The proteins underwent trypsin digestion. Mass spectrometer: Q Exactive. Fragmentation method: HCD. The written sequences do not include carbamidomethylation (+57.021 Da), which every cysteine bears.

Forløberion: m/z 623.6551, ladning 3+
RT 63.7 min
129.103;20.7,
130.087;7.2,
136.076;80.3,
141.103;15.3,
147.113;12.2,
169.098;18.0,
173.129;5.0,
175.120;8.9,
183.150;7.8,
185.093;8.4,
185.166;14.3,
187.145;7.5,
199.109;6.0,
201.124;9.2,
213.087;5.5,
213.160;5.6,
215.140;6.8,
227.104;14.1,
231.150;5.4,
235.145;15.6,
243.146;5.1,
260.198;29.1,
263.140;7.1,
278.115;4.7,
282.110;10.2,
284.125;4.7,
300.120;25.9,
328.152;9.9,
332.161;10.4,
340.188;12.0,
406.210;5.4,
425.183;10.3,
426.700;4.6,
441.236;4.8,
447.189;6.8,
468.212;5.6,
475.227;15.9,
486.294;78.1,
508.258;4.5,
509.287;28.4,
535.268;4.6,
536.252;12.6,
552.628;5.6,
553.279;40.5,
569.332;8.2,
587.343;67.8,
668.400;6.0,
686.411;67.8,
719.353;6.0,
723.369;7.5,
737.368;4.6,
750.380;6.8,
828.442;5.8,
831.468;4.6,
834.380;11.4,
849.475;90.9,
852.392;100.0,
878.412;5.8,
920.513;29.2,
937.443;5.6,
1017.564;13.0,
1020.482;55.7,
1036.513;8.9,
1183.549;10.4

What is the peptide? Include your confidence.
KNYFPSDPAYVTPEIK
Estimated probability: 0.99

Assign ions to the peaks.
[(129.10, "y1-H2O"), (130.09, "y1-NH3"), (136.08, "Imm-Y"), (141.10, "internal PA-CO"), (147.11, "y1"), (169.10, "internal PA"), (173.13, "internal VT-CO"), (185.09, "internal PS"), (199.11, "internal TP"), (201.12, "internal VT"), (213.09, "internal DP"), (227.10, "internal PE"), (235.15, "internal YV-CO"), (243.15, "b2"), (260.20, "y2"), (263.14, "internal YV"), (278.12, "internal NY"), (282.11, "internal PSD-H2O"), (284.13, "internal DPA"), (300.12, "internal PSD"), (328.15, "internal TPE"), (332.16, "internal FPS"), (340.19, "internal PEI"), (406.21, "b3"), (425.18, "internal NYF"), (426.70, "b7^2"), (441.24, "internal TPEI"), (447.19, "internal FPSD"), (468.21, "internal PSDPA"), (475.23, "b8^2"), (486.29, "y4"), (509.29, "y9^2"), (535.27, "b4-H2O"), (536.25, "b4-NH3"), (553.28, "b4"), (569.33, "y5-H2O"), (587.34, "y5"), (668.40, "y6-H2O"), (686.41, "y6"), (719.35, "b6-H2O"), (723.37, "y13-H2O^2"), (737.37, "b6"), (831.47, "y7-H2O"), (834.38, "b7-H2O"), (849.48, "y7"), (852.39, "b7"), (920.51, "y8"), (1017.56, "y9"), (1020.48, "b9"), (1183.55, "b10")]

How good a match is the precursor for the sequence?
Expected m/z 623.6525; deviation +4.2 ppm.

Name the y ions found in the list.
y1, y2, y4, y5, y6, y7, y8 and y9.

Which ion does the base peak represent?
The signal at m/z 852.392 corresponds to b7, namely the first 7 residues (KNYFPSD), charge 1+.

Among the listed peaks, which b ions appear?
b2, b3, b4, b6, b7, b8, b9 and b10.